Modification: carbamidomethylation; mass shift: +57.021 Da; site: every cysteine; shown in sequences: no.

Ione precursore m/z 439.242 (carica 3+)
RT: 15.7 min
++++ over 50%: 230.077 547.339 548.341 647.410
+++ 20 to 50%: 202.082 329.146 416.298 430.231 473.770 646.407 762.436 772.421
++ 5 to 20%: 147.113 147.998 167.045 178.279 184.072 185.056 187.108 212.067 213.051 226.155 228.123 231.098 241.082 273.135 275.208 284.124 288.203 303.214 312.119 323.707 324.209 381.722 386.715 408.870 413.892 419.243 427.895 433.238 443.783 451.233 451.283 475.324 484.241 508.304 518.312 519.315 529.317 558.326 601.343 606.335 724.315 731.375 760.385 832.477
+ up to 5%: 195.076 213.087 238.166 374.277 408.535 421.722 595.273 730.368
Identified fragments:
475.32 → y4
529.32 → y9++
147.11 → y1
724.32 → b6-H2O
275.21 → y2
832.48 → y7
231.10 → a2
241.08 → b2-H2O
484.24 → b4
433.24 → p-H2O+++
595.27 → b5-H2O
374.28 → y3
238.17 → y4++
Best candidate: EEPKEEVTVKK [0.90]
Modified residues: none
Calculated monoisotopic mass: 1314.7031 Da
Cleavages seen: 6 of 10
Protein: DNA-directed RNA polymerase III subunit RPC4 (POLR3D, P05423)
Protein positions: 69-79
Organism: Homo sapiens
Neutral mass: 1314.704 Da
Residues the ladder does not order: P3-K4, E5-V7
Further peaks fit a co-eluting peptide: NDVMIRK, 2+, precursor 438.24. Ions: b2 230.08, y2 303.21, b3 329.15, y3 416.30, y4 547.34, y5 646.41

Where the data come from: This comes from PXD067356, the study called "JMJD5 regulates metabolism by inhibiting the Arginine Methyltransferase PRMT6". Species listed for the study: Homo sapiens and Mus musculus. The sample: genotype: JMJD5 catalytically dead mutant. The peptides result from digestion with trypsin. Fragmentation was carried out by HCD, with Orbitrap Fusion Lumos as the instrument.